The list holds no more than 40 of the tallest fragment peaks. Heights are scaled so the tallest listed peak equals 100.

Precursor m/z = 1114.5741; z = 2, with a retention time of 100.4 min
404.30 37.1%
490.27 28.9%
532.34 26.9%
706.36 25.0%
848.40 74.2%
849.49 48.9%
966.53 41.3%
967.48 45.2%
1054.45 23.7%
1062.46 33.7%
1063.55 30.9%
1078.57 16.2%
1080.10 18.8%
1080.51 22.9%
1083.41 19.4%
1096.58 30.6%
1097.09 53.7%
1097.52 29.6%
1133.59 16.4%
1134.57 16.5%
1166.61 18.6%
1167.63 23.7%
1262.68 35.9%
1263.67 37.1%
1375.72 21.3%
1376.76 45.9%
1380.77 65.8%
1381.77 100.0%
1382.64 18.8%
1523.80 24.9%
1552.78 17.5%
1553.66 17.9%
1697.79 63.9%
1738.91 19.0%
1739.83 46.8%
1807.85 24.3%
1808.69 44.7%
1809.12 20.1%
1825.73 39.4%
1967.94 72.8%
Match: [TMTpro]-VQGSGDTLAELFTDLDSR, 0.99
PTMs: a TMTpro tag on the N-terminus
Formula: C89[13C]7H155N23[15N]2O35
Calculated monoisotopic mass: 2227.1293 Da
Bond coverage: 10 of 17
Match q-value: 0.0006
Protein: Molybdenum cofactor biosynthesis protein MoaD (KY5_3049c, A0A291Q997)
Peptide ends: one end was not made by the enzyme
Fragment ions: 848.40 b6, 1380.77 y12, 849.49 b6 M+1, 966.53 y8, 404.30 b1, 1262.68 b10, 1062.46 b8, 490.27 y4, 532.34 b2, 706.36 y6, 1807.85 y17-NH3, 1375.72 b11, 1738.91 b14, 1166.61 y10, 1553.66 y14 M+1, 1552.78 y14, 1133.59 b9, 1078.57 y9-NH3

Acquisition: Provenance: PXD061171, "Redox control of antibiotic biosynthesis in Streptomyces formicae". Biological source: Streptomyces formicae. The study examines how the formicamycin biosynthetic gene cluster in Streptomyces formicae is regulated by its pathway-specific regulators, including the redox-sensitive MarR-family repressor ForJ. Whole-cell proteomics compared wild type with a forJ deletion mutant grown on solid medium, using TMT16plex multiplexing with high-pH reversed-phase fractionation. Digestion protease: trypsin. Measured on Orbitrap Eclipse (CID). The fragment scans are low resolution (about ±0.5 m/z).